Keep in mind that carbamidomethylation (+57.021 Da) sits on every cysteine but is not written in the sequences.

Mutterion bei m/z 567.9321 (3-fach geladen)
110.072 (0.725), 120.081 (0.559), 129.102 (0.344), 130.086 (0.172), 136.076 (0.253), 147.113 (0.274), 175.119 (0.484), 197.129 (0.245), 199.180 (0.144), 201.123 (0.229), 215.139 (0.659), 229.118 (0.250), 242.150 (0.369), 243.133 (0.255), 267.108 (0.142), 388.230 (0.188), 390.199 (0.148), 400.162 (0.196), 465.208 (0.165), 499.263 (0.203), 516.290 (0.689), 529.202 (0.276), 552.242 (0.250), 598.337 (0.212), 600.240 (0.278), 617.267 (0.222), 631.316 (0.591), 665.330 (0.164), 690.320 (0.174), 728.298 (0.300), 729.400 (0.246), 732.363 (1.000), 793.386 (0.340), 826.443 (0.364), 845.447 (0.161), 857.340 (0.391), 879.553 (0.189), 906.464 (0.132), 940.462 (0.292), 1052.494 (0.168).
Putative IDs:
1. N(+0.98)FHEAQELTDQNVR 95%
PTMs: deamidation on N1; Elemental formula: C71H108N22O27; Calculated mass: 1700.7754 Da; Mass error: -0.6 ppm; Matched intensity: 59%; Backbone bonds with an ion: 10 of 13; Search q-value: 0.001; Measured neutral mass: 1700.774 Da; Stretches of unproven order: N1-H3, N12-V13
Peak identities:
* 110.07 = H immonium
* 120.08 = F immonium
* 175.12 = y1
* 197.13 = int(LT-H2O)
* 215.14 = int(LT)
* 243.13 = int(EL)
* 267.11 = int(HE)
* 388.23 = y3
* 400.16 = b3
* 499.26 = y4-NH3
* 516.29 = y4
* 529.20 = b4
* 600.24 = b5
* 631.32 = y5
* 728.30 = b6
* 732.36 = y6
* 845.45 = y7
* 857.34 = b7

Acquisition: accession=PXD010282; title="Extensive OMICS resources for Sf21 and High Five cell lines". Organisms in this study: Spodoptera frugiperda and Trichoplusia ni. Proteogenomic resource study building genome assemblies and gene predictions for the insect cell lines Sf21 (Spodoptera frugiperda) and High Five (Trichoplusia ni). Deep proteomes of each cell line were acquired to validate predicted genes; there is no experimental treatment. Cleavage enzyme: trypsin. Where isotope peaks gave a fragment's charge, it was converted to its singly charged m/z.